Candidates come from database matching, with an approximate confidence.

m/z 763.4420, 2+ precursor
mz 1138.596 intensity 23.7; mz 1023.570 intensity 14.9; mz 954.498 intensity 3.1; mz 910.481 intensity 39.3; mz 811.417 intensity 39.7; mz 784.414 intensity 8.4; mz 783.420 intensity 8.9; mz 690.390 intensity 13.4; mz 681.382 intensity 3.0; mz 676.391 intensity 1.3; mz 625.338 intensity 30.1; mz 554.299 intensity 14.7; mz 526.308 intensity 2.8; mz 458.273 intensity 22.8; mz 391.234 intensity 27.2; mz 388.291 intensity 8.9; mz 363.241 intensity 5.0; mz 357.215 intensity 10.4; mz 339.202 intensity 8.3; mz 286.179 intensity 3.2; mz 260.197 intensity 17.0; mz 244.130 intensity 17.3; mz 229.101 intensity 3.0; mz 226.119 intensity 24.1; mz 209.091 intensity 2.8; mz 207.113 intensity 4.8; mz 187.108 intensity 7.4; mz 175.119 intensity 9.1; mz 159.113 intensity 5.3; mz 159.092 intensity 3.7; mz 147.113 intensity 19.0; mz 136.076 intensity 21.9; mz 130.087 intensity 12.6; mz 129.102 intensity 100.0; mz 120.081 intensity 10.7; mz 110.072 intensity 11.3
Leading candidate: SFK[Dimethyl]YAWVLDKLK
Confidence: 85%
Mass error: -0.6 ppm | Share of listed intensity explained: 80% | Bond coverage: 9 of 11 | Order not shown by the fragments: S1-K3
Fragment assignments: 129.102 (y1-H2O), 811.417 (b6), 910.481 (b7), 625.338 (b5), 391.234 (b3), 1138.596 (b9), 136.076 (imm Y), 147.113 (y1), 244.130 (int(DK)), 260.197 (y2), 1023.570 (b8), 554.299 (b4), 690.390 (b11++), 130.087 (y1-NH3), 120.081 (imm F), 357.215 (int(LDK)), 783.420 (a6), 388.291 (y3), 363.241 (a3), 207.113 (a2), 159.092 (imm W), 681.382 (b11-H2O++)

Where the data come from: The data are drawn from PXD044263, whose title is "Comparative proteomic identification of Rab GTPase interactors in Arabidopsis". The sample under study is from Arabidopsis thaliana. Conditions of this sample: strain: Col-0; material: roots; treatment: naphthyl acetic acid; dose: 5 µM; time: 3 days after treatment (17 days growth); medium: 0.3x Murashige and Skoog, 1% sucrose, liquid; extract: anti-GFP co-immunoprecipitation of crosslinked microsomes. Proteins were subjected to digestion with trypsin. Spectra were acquired on Q Exactive.